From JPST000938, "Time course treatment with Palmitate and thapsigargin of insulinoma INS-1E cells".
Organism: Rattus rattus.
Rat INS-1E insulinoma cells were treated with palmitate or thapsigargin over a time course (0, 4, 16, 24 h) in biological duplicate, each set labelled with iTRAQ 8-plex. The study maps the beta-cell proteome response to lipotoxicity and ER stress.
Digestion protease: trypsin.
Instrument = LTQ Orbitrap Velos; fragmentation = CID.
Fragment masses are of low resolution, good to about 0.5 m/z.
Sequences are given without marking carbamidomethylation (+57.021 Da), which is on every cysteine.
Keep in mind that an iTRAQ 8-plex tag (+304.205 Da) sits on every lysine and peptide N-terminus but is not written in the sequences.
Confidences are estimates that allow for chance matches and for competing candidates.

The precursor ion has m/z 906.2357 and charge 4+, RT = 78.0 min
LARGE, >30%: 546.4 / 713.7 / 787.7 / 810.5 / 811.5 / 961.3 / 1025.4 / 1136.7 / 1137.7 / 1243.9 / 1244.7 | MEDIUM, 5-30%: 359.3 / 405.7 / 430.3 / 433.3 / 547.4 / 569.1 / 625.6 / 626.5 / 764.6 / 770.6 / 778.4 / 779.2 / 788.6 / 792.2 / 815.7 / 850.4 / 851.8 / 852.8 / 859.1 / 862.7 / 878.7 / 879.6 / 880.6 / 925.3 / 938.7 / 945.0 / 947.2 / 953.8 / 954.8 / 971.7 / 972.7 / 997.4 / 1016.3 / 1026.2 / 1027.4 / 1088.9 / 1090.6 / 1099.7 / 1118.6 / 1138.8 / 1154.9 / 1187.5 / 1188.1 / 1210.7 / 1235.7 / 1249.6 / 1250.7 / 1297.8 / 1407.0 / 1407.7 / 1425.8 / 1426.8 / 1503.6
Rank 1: QIPLQSPDLEFGSGFQPQVLPTQPSPVAPSR [99%]
Modifications: only the fixed ones
Formula: C157[13C]7H257N42[15N]O49
Calculated monoisotopic mass: 3620.9146 Da
Mass error: -0.2 ppm
Bonds covered: 15 of 30
What each peak is:
359.3: y3
430.3: y4
433.3: b1
546.4: b2
547.4: b2 M+1
625.6: y12 2+
626.5: y6 or b3-NH3
713.7: b10 2+ or y7
787.7: y15 2+
810.5: y8
811.5: y8 M+1
851.8: y16 2+
925.3: y17 2+
938.7: y9
953.8: y18 2+
961.3: b15 2+
971.7: b6
972.7: b6 M+1
997.4: y19 2+
1025.4: b16 2+ or y20 2+
1118.6: y11-H2O
1136.7: y11
1187.5: b19 2+
1243.9: b20 2+
1407.0: b23 2+
1407.7: b10-H2O
1425.8: b10
1426.8: b10 M+1